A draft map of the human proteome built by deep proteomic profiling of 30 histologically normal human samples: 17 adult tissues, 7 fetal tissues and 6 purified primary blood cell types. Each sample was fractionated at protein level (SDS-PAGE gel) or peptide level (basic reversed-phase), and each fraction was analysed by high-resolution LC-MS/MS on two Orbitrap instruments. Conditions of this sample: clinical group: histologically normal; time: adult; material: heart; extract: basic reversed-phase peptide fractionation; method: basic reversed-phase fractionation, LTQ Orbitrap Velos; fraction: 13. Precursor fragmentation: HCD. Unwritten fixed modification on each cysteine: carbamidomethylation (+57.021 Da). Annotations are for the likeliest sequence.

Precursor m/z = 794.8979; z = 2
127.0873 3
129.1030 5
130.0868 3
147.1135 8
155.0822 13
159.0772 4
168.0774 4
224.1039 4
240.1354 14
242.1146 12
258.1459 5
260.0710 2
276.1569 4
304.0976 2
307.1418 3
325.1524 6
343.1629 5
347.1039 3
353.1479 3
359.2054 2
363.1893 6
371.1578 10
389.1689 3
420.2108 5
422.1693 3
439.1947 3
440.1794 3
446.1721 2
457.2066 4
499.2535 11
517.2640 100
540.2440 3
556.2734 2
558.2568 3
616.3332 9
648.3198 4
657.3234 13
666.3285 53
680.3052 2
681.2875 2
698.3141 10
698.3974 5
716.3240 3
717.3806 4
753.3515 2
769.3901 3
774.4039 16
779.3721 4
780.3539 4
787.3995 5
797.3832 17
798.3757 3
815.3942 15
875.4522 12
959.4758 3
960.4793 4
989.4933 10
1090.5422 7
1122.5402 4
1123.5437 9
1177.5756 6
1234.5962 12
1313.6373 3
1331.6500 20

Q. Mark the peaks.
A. 147.1135 is y1 +K, 276.1569 is y2 +E, 363.1893 is y3 +S, 420.2108 is y4 +G, 517.2640 is y5 +P, 616.3332 is y6 +V, 717.3806 is y7 +T, 774.4039 is y8 +G, 875.4522 is y9 +T, 989.4933 is y10 +N, 1090.5422 is y11 +T, 1177.5756 is y12 +S, 1234.5962 is y13 +G, 1331.6500 is y14 +P, 666.3285 is y14^2, 159.0772 is b2 +AS, 258.1459 is b3 +V, 499.2535 is b6 +PGS, 815.3942 is b9 +TNT, 1313.6373 is b15, 129.1030 is y1-H2O, 130.0868 is y1-NH3, 657.3234 is y14-H2O^2, 240.1354 is b3-H2O, 797.3832 is b9-H2O, 787.3995 is a9, 127.0873 is internal PG-CO, 155.0822 is internal PG, 224.1039 is internal PGS-H2O, 242.1146 is internal PGS, 343.1629 is internal PGST, 371.1578 is internal PGSE, 457.2066 is internal PGSTN, 558.2568 is internal PGSTNT

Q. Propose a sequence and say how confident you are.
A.
  ASVPGSTNTGTVPGSEK: almost certain

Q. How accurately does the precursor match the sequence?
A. theoretical_mz=794.8943; error=+4.5 ppm.

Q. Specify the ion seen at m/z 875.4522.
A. Assignment for m/z 875.4522: y9, i.e. the last 9 residues (TGTVPGSEK), charge 1+.